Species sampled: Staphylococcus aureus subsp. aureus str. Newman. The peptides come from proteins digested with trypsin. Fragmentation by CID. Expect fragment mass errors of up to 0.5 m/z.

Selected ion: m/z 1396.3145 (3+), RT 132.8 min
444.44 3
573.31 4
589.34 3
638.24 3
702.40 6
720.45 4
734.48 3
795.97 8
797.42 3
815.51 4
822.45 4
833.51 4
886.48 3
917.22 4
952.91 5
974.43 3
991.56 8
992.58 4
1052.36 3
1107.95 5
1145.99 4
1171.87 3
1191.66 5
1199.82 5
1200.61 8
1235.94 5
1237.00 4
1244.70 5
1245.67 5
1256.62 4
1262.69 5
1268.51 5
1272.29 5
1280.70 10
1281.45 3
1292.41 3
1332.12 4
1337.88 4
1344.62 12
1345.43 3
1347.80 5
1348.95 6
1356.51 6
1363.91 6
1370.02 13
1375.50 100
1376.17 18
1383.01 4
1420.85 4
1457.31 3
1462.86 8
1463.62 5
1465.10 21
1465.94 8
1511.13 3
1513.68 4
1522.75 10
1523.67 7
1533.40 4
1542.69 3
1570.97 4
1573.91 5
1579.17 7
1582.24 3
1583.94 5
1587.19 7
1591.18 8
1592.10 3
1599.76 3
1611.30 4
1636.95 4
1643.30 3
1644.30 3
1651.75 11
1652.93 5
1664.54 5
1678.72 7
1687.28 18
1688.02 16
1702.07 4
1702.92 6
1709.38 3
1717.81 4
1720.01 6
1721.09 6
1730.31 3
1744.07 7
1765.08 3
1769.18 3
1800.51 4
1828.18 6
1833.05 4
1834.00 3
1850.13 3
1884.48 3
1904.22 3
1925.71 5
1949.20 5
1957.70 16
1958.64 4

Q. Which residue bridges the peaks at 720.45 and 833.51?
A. The step is 113.06; leucine or isoleucine (L/I) has residue mass 113.08 and matches it.

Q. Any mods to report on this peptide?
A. Yes, it carries cyclisation to pyroglutamate on the N-terminus and oxidation on M2.

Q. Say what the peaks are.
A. 589.34 [y5+], 720.45 [y6+], 833.51 [y7+], 991.56 [y9+], 1347.80 [y12+], 1462.86 [y13+], 1720.01 [y15+], 1833.05 [y16+], 1244.70 [y22++], 1465.10 [y26++], 1651.75 [y29++], 1687.28 [y30++], 573.31 [b5+], 1420.85 [b25++], 1573.91 [y14-NH3+], 797.42 [b7-H2O+], 1200.61 [b32+++ or y11-H2O+], 1344.62 [y24++ or a12+], 992.58 [y9+ M+1], 1721.09 [y15+ M+1], 1834.00 [y16+ M+1]

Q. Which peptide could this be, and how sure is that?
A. {"(-17.03)-QM(+15.99)QGEEIAEEDLQKAQEQAQAIEKDENISALMNAEQK": "confident"}

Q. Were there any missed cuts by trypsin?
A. n = 2; after K14 and K24.

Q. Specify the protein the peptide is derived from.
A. UPF0342 protein NWMN_1737 (NWMN_1737, A6QI27), residues 56 to 92.

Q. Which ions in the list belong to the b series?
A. b5 and b25.

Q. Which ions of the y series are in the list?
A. y5, y6, y7, y9, y12, y13, y15, y16, y22, y26, y29 and y30.